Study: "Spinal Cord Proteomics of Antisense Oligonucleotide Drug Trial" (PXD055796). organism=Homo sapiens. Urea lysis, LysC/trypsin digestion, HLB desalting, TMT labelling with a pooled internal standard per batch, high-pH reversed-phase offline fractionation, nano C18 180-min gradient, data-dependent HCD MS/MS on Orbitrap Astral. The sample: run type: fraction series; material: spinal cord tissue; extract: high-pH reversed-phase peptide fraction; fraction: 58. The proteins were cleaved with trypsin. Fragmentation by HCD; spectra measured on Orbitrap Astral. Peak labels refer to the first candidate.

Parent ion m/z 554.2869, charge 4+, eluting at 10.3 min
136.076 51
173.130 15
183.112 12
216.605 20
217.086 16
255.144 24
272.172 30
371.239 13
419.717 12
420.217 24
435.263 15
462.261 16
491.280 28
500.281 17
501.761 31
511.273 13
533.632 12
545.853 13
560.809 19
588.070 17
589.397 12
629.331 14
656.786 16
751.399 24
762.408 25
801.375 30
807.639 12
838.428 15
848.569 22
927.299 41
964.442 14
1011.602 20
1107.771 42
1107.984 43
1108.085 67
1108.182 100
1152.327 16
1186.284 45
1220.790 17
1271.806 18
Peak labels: 272.172 (y2 +PR) | 371.239 (y3 +V) | 500.281 (y4 +E) | 629.331 (y5 +E) | 801.375 (y7 +GD) | 964.442 (y8 +Y) | 491.280 (b2 +[+304.2071]-EG) | 751.399 (b4 +PY) | 838.428 (b5 +S) | 255.144 (y2-NH3) | 136.076 (imm Y)
First choice: [+304.2071]-EGPYSISVLYGDEEVPR
Assignment confidence: very strong
Competing matches: none in contention
Mods: a TMTpro tag on the N-terminus | Elemental formula: C93[13C]7H153N21[15N]2O33 | Precursor error: +0.4 ppm | Share of listed intensity explained: 26% | Protein's organism: Homo sapiens